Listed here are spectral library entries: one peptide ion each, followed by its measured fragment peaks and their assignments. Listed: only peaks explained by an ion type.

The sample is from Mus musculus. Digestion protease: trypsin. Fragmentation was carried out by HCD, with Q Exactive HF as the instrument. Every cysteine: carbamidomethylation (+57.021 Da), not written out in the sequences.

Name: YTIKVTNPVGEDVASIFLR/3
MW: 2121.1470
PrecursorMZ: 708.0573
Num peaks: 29
169.1337 15 int PV-28
173.1286 10 int VT-28
175.1192 17 y1
197.1279 7 int PV
201.1234 11 int VT
215.1382 8 int TI
237.1233 8 a2
240.1341 4 int VAS-18
258.1442 4 int VAS
265.1175 8 b2
288.2027 7 y2
302.0993 4 int GED
435.2713 8 y3
459.2608 8 b8^2
498.2230 6 int PVGED
548.3629 6 y4
605.3636 5 b5
635.3895 25 y5
706.4257 51 b6
802.4449 13 b7-18
805.4952 20 y7
820.4575 73 b7
920.5215 21 y8
1016.5749 6 b9
1049.5657 7 y9
1088.5750 7 y10-18
1089.5631 5 y10-17
1106.5848 100 y10
1317.6787 7 b12
Reliability: 0.99